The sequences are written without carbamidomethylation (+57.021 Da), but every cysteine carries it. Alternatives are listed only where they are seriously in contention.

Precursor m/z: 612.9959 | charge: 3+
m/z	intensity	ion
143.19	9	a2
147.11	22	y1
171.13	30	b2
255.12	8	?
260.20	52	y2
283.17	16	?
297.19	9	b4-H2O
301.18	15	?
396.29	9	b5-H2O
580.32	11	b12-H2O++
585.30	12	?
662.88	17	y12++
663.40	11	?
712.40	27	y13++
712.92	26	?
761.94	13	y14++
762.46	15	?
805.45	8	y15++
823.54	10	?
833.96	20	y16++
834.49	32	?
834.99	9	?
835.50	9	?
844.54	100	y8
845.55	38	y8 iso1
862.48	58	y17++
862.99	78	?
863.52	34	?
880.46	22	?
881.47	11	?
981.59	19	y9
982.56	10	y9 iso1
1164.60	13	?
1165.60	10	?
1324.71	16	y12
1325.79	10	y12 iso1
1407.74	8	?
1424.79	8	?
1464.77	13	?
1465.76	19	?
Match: IGGSVVDDLHPSTIADIK
Certainty: confident, 99%
Modified residues: none | Mass error: +1.6 ppm | Intensity explained: 56% | Backbone bonds with an ion: 10 of 17 | Taxon: Nitrosopumilus maritimus | Observed mass: 1835.966 Da

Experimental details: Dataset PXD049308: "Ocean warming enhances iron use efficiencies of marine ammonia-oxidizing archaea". The sample under study is from Nitrosopumilus maritimus SCM1. Sample details: strain: SCM1; material: whole cells; medium: trace metal clean medium with 1 mM ammonia. Proteolysis was carried out with trypsin. The mass spectrometer used for acquisition was Orbitrap Fusion. The fragment scans are low resolution (about ±0.5 m/z).